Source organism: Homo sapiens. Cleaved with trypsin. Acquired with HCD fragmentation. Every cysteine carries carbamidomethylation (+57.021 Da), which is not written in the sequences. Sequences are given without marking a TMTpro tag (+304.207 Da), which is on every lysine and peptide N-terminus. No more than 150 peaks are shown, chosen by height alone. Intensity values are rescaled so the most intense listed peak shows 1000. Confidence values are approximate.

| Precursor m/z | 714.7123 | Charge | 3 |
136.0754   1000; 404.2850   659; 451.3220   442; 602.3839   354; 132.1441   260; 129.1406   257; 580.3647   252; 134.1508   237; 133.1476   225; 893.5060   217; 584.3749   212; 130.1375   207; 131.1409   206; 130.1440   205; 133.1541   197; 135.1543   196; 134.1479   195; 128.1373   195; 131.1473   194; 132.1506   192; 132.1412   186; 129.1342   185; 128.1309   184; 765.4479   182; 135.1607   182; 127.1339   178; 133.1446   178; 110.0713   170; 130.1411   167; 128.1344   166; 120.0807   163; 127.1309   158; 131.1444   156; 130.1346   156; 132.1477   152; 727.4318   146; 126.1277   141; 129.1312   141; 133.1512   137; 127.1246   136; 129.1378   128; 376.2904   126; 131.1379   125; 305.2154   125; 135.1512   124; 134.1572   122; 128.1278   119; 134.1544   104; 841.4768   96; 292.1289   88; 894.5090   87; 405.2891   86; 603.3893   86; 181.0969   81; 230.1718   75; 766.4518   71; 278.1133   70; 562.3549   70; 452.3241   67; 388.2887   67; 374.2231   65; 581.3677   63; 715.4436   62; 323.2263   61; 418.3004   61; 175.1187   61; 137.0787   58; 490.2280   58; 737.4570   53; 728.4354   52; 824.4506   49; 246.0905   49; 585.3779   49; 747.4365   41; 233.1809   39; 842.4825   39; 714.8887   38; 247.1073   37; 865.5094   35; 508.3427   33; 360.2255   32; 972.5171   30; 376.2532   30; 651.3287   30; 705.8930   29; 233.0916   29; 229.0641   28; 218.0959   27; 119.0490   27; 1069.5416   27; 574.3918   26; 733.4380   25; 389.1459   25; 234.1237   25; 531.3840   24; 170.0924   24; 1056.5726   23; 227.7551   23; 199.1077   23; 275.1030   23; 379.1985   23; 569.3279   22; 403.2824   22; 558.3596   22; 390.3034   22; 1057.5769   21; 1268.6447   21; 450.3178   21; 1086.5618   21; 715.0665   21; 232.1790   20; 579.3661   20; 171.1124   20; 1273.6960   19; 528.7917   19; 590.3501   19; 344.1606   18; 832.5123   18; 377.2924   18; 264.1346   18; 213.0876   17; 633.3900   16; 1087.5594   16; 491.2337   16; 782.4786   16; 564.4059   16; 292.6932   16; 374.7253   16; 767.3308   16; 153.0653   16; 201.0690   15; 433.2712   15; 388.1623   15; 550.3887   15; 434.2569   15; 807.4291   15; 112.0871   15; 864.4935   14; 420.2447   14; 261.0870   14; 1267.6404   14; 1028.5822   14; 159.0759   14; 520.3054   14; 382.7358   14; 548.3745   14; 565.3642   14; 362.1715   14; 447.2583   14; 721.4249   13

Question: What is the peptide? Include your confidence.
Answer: VPTYQYNMNFEK (0.99)

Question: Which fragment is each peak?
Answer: 120.0807 is Imm-F | 126.1277 is reporter ion | 127.1246 is reporter ion | 127.1309 is reporter ion | 127.1339 is reporter ion | 128.1278 is reporter ion | 128.1309 is reporter ion | 128.1344 is reporter ion | 128.1373 is reporter ion | 129.1312 is reporter ion | 129.1342 is reporter ion | 129.1378 is reporter ion | 129.1406 is reporter ion | 130.1346 is reporter ion | 130.1375 is reporter ion | 130.1411 is reporter ion | 130.1440 is reporter ion | 131.1379 is reporter ion | 131.1409 is reporter ion | 131.1444 is reporter ion | 131.1473 is reporter ion | 132.1412 is reporter ion | 132.1441 is reporter ion | 132.1477 is reporter ion | 132.1506 is reporter ion | 133.1446 is reporter ion | 133.1476 is reporter ion | 133.1512 is reporter ion | 133.1541 is reporter ion | 134.1479 is reporter ion | 134.1508 is reporter ion | 134.1544 is reporter ion | 134.1572 is reporter ion | 135.1512 is reporter ion | 135.1543 is reporter ion | 135.1607 is reporter ion | 136.0754 is Imm-Y | 137.0787 is Imm-Y iso1 | 171.1124 is int PT-CO | 181.0969 is int PT-H2O | 199.1077 is int PT | 218.0959 is int NM-CO | 246.0905 is int NM | 264.1346 is int YQ-CO | 278.1133 is int YN | 292.1289 is int YQ | 305.2154 is tag ion | 344.1606 is int PTY-H2O | 362.1715 is int PTY | 376.2904 is a1 | 377.2924 is a1 iso1 | 404.2850 is b1 | 405.2891 is b1 iso1 | 451.3220 is y1 | 452.3241 is y1 iso1 | 490.2280 is int PTYQ | 491.2337 is int PTYQ iso1 | 562.3549 is y2-H2O | 574.3918 is a3 | 580.3647 is y2 | 581.3677 is y2 iso1 | 584.3749 is b3-H2O | 585.3779 is b3-H2O iso1 | 602.3839 is b3 | 603.3893 is b3 iso1 | 727.4318 is y3 | 728.4354 is y3 iso1 | 737.4570 is a4 | 747.4365 is b4-H2O | 765.4479 is b4 | 766.4518 is b4 iso1 | 824.4506 is y4-NH3 | 841.4768 is y4 | 842.4825 is y4 iso1 | 865.5094 is a5 | 893.5060 is b5 | 894.5090 is b5 iso1 | 972.5171 is y5 | 1028.5822 is a6 | 1056.5726 is b6 | 1057.5769 is b6 iso1 | 1069.5416 is y6-NH3 | 1086.5618 is y6 | 1087.5594 is y6 iso1